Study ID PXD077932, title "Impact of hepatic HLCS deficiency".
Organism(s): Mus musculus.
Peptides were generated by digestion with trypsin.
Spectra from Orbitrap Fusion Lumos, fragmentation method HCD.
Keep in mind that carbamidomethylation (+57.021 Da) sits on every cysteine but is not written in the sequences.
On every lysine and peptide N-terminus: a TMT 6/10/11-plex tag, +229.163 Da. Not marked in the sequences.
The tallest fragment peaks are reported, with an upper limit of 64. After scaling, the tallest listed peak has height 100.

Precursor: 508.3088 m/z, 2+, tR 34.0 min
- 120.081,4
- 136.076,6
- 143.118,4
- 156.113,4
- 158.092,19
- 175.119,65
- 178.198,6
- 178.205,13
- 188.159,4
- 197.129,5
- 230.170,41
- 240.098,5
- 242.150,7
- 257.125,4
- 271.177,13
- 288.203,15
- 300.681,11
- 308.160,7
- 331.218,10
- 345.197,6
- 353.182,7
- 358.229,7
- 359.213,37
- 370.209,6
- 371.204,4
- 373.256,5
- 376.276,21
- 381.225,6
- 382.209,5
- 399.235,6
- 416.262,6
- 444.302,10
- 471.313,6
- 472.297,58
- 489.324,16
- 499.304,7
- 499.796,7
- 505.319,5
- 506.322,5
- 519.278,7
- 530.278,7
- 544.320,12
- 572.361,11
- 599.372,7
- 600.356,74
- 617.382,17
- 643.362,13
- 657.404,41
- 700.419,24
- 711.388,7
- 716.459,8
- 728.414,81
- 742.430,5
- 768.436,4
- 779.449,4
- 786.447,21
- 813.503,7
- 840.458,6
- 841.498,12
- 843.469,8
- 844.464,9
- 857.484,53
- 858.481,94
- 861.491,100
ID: EIGAQLR
P(correct): 98%
Modified residues: only the fixed ones; Calculated monoisotopic mass: 1014.6025 Da; Intensity explained: 52%; Backbone bonds with an ion: 5 of 6; Protein: Bcl-2-binding component 3 (Bbc3, Q99ML1); Protein positions: 136-142; Protein's organism: Mus musculus; Neutral mass: 1014.603 Da
Peak annotations: 728.414: b5, 600.356: b4, 175.119: y1, 472.297: b2, 230.170: intact tag, 657.404: y6, 359.213: b1, 700.419: a5, 158.092: y1-NH3, 288.203: y2, 271.177: y2-NH3, 544.320: y5, 841.498: b6, 572.361: a4, 331.218: a1, 444.302: a2, 711.388: b5-NH3, 242.150: internal-QL, 499.304: parent-H2O²⁺, 499.796: parent-NH3²⁺, 813.503: a6, 416.262: y3, 370.209: internal-IGAQ, 399.235: y3-NH3, 257.125: internal-GAQ